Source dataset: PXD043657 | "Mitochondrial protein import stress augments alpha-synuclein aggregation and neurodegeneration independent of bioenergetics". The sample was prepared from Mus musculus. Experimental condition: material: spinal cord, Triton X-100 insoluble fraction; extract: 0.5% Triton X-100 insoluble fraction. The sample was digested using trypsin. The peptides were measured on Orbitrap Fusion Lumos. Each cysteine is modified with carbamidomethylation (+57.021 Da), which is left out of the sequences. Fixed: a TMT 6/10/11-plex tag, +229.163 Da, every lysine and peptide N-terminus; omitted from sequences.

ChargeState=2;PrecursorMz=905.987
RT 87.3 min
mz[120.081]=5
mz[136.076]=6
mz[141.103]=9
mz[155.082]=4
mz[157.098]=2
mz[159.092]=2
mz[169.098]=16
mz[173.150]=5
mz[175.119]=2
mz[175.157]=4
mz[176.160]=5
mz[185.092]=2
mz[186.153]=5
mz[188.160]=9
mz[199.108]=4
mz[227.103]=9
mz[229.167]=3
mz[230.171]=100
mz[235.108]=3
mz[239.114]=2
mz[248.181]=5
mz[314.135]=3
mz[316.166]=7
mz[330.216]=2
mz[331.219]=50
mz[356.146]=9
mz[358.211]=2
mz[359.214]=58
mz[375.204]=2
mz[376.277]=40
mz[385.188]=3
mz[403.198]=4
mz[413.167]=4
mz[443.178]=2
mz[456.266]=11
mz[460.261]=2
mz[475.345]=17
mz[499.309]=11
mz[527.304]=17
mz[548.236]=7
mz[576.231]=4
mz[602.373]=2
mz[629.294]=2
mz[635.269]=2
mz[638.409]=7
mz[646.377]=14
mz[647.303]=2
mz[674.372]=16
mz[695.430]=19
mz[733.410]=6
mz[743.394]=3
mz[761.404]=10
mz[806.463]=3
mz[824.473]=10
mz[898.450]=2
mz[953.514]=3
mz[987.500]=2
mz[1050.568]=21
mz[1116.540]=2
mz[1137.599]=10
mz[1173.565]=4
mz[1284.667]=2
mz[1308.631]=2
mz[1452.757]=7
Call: EPAFSPEEGYVK, 99%
Modified residues: only the fixed ones; Theoretical neutral mass: 1809.9555 Da; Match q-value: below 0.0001; Source protein: Echinoderm microtubule-associated protein-like 1 (Eml1, Q05BC3); Location: 176-187; Protein's organism: Mus musculus; Observed mass: 1809.959 Da
Ion assignments: 376.277 (y1) | 475.345 (y2) | 638.409 (y3) | 695.430 (y4) | 824.473 (y5) | 953.514 (y6) | 1050.568 (y7) | 1137.599 (y8) | 1284.667 (y9) | 1452.757 (y11) | 359.214 (b1) | 456.266 (b2) | 527.304 (b3) | 674.372 (b4) | 761.404 (b5) | 987.500 (b7) | 1116.540 (b8) | 1173.565 (b9) | 806.463 (y5-H2O) | 743.394 (b5-H2O) | 331.219 (a1) | 499.309 (a3) | 646.377 (a4) | 733.410 (a5) | 141.103 (internal-PA-CO) | 157.098 (internal-SP-CO) | 169.098 (internal-PA) | 185.092 (internal-SP) | 199.108 (internal-PE-CO) | 227.103 (internal-PE) | 235.108 (internal-FS) | 314.135 (internal-SPE) | 316.166 (internal-PAF) | 356.146 (internal-PEE) | 403.198 (internal-PAFS) | 413.167 (internal-PEEG) | 443.178 (internal-SPEE) | 576.231 (internal-PEEGY) | 629.294 (internal-PAFSPE) | 120.081 (Imm-F) | 136.076 (Imm-Y) | 230.171 (whole tag)